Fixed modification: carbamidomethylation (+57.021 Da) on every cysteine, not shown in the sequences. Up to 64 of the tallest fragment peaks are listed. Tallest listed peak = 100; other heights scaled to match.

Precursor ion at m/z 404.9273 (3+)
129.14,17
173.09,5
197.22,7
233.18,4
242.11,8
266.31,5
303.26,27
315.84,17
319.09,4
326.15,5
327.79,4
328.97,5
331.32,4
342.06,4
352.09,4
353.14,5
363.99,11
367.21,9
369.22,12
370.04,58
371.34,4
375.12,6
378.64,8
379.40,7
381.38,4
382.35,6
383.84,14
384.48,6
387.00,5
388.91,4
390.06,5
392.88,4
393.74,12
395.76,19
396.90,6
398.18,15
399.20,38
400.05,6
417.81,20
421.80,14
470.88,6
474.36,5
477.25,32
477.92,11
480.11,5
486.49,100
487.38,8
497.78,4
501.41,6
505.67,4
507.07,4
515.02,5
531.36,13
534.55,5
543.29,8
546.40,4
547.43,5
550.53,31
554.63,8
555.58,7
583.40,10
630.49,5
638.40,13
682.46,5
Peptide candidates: {"LKELVVLDKR": "99%"}
Formula: C55H101N15O15
Theoretical neutral mass: 1211.7602 Da
Error: -0.1 ppm
Bond coverage: 7 of 9
Stretches of unproven order: L4-V5, K9-R10
Annotated peaks:
m/z 486.49: y8++
m/z 399.20: precursor-H2O+++
m/z 550.53: y9++
m/z 303.26: y2
m/z 315.84: y5++
m/z 398.18: b7++
m/z 421.80: y7++
m/z 531.36: y4
m/z 583.40: b5
m/z 242.11: b2
m/z 630.49: y5
m/z 682.46: b6
m/z 371.34: b3

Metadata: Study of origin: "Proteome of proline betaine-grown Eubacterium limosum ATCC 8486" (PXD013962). Species: Eubacterium limosum. The study asks which enzymes let the human gut acetogen Eubacterium limosum demethylate proline betaine to N-methyl proline. Cells grown on defined medium with proline betaine were profiled by proteomics, and the proteomes were compared with lactate-grown cells to find the proline betaine:tetrahydrofolate methyltransferase system. Sample details: strain: ATCC 8486; material: cells; medium: defined medium with 50 mM proline betaine; treatment: growth substrate proline betaine. The protease here was trypsin. Data acquired on Orbitrap Fusion. Low-resolution MS/MS; allow 0.5 m/z on fragment masses.